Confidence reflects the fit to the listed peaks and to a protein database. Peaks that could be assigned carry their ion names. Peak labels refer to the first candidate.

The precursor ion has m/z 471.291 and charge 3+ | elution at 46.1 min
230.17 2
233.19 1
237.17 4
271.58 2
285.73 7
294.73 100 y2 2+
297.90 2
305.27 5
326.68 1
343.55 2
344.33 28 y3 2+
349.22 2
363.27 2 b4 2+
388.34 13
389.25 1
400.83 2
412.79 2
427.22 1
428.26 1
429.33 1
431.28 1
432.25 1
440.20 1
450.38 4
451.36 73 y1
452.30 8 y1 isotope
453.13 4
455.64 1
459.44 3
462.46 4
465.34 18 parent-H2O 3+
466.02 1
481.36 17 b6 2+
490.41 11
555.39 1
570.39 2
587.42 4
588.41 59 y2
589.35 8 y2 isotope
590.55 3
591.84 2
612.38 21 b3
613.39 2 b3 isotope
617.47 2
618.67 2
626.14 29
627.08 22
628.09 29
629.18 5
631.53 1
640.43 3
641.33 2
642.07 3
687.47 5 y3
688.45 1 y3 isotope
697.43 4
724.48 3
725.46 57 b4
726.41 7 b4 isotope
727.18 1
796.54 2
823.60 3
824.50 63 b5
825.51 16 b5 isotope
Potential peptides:
#1 (+304.21)-YSGIVHK(+304.21), probability 0.95
Elemental formula: C53[13C]14H108N12[15N]4O16
Theoretical neutral mass: 1410.8480 Da
Precursor neutral mass: 1410.851 Da
Residues the ladder does not order: Y1-G3

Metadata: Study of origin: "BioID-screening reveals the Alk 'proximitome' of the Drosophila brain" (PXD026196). Sample species: Drosophila melanogaster. Sample conditions: material: larval brain; extract: streptavidin pull-down of biotinylated proteins. Peptides were produced with trypsin as the protease. Instrument used: Orbitrap Fusion Lumos. Fragmentation used: CID. Fragment masses are of low resolution, good to about 0.5 m/z.